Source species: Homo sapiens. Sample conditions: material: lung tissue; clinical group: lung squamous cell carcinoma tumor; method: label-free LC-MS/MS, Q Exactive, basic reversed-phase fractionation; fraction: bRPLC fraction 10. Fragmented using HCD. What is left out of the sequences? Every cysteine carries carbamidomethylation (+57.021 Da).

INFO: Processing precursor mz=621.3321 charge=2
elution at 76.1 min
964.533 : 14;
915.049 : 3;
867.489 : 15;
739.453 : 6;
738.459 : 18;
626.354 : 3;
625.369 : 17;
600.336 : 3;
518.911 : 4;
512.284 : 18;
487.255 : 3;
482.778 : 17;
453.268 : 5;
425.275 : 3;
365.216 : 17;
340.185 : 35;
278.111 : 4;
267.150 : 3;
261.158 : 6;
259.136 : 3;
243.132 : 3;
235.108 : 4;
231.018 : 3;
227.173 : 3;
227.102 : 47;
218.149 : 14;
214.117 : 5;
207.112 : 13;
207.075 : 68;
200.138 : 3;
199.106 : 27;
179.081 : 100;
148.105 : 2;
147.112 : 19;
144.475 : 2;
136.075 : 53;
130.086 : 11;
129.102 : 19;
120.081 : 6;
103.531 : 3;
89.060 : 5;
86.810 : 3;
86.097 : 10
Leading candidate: (+43.01)-YAPELLFFAK
How sure: 99%
Bond coverage: 9 of 9 | Protein match: Albumin (ALB, P02768) | Observed mass: 1240.650 Da | Residues whose order the peaks leave open: none
Assigned peaks:
964.533 : 14 y8;
915.049 : 3 unknown;
867.489 : 15 y7;
739.453 : 6 unknown;
738.459 : 18 y6;
626.354 : 3 unknown;
625.369 : 17 y5;
600.336 : 3 PELLF internal;
518.911 : 4 unknown;
512.284 : 18 y4;
487.255 : 3 unknown;
482.778 : 17 y8 2+;
453.268 : 5 PELL internal;
425.275 : 3 unknown;
365.216 : 17 y3;
340.185 : 35 PEL internal;
278.111 : 4 b2;
267.150 : 3 unknown;
261.158 : 6 LF internal;
259.136 : 3 unknown;
243.132 : 3 EL internal;
235.108 : 4 unknown;
231.018 : 3 unknown;
227.173 : 3 LL internal;
227.102 : 47 PE internal;
218.149 : 14 y2;
214.117 : 5 unknown;
207.112 : 13 unknown;
207.075 : 68 b1;
200.138 : 3 y2-H2O;
199.106 : 27 PE-CO internal;
179.081 : 100 a1;
148.105 : 2 unknown;
147.112 : 19 y1;
144.475 : 2 unknown;
136.075 : 53 immonium Y;
130.086 : 11 y1-NH3;
129.102 : 19 y1-H2O;
120.081 : 6 immonium F;
103.531 : 3 unknown;
89.060 : 5 unknown;
86.810 : 3 unknown;
86.097 : 10 immonium L/I